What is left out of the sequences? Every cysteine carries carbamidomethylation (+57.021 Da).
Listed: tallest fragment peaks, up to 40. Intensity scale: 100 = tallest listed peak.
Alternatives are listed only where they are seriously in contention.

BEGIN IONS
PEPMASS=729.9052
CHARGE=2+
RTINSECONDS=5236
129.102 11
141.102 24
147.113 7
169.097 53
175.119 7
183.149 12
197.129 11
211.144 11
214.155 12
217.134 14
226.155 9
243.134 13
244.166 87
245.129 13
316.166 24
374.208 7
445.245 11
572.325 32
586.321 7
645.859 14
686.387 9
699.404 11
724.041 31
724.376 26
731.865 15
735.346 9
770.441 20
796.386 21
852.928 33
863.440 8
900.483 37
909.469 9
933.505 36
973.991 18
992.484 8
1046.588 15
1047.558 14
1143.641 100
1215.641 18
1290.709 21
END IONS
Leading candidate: APFPLYALQVDPK, probability 99%
Mods: none | Monoisotopic mass: 1457.7919 Da | Source protein: Prolactin regulatory element-binding protein (Preb, G3GXS8) | Protein positions: 12-24 | Organism: Cricetulus griseus | Measured neutral mass: 1457.796 Da
What each peak is: y1 at 147.113 | y2 at 244.166 | y5 at 586.321 | y6 at 699.404 | y7 at 770.441 | y8 at 933.505 | y9 at 1046.588 | y10 at 1143.641 | y10++ at 572.325 | y11 at 1290.709 | y11++ at 645.859 | b2 at 169.097 | b3 at 316.166 | b11 at 1215.641 | y1-H2O at 129.102 | y2-H2O at 226.155 | a2 at 141.102 | int PL-CO at 183.149 | int PL at 211.144 | int PF-CO at 217.134 | int PF at 245.129 | int PLY at 374.208 | int PLYA at 445.245 | int PLYALQ at 686.387

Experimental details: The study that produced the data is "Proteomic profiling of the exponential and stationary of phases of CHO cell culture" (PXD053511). The sample material stems from Cricetulus griseus. A non-antibody-producing CHO-K1GS cell line was grown in shake flasks to compare the proteome of exponential and stationary growth phases. Cells were harvested at 96 h (exponential, n = 4 flasks) and at 168 h (stationary, n = 4 flasks) after seeding. Experimental condition: strain: CHO-K1GS (non-antibody producing); material: cell pellet; medium: CD FortiCHO with 4 mM L-glutamine; treatment: cycloheximide before harvest; dose: 100 µg/ml for 5 min; time: 96 h (exponential phase). Digestion: trypsin. Mass spectrometer: Orbitrap Eclipse. Fragmentation method: HCD.